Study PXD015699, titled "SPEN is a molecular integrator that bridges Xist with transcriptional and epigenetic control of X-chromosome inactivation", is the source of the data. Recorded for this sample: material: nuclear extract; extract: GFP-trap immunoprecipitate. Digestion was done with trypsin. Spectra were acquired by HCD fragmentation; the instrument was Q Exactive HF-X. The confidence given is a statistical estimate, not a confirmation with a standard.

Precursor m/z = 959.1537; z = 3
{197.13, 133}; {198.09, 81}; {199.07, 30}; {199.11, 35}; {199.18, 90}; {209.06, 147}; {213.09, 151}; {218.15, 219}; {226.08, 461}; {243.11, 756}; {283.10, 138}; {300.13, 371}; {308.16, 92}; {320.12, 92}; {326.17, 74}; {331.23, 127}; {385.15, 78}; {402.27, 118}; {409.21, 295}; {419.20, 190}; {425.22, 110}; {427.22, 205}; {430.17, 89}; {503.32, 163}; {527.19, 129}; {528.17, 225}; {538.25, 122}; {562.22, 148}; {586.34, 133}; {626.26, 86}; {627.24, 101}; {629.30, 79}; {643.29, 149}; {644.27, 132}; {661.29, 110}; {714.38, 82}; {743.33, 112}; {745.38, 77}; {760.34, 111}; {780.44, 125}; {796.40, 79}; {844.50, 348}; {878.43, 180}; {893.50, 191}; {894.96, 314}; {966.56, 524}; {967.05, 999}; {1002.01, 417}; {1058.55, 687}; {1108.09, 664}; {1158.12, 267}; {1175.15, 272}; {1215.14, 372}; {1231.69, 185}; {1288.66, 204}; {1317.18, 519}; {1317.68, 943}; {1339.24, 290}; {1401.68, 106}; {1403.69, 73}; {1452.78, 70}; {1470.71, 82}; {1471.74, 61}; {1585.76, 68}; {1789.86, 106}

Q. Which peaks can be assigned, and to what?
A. 218.15 = y2, 331.23 = y3, 402.27 = y4, 503.32 = y5, 844.50 = y8, 1403.69 = y13, 894.96 = y17++, 1002.01 = y19++, 1058.55 = y20++, 1108.09 = y21++, 1215.14 = y23++, 1288.66 = y24++, 1317.18 = y25++, 243.11 = b2, 300.13 = b3, 562.22 = b5, 661.29 = b6, 226.08 = b2-NH3, 283.10 = b3-NH3, 430.17 = b4-NH3, 643.29 = b6-H2O, 644.27 = b6-NH3, 743.33 = b7-NH3, 1585.76 = b15-H2O, 320.12 = internal-GFD, 1317.68 = y25++ iso1

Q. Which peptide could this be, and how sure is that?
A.
* NQGFDVVLVDTAGRMQDNAPLMTALAK: 99%

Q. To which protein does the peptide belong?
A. Signal recognition particle receptor subunit alpha (Srpra, Q9DBG7), residues 509 to 535.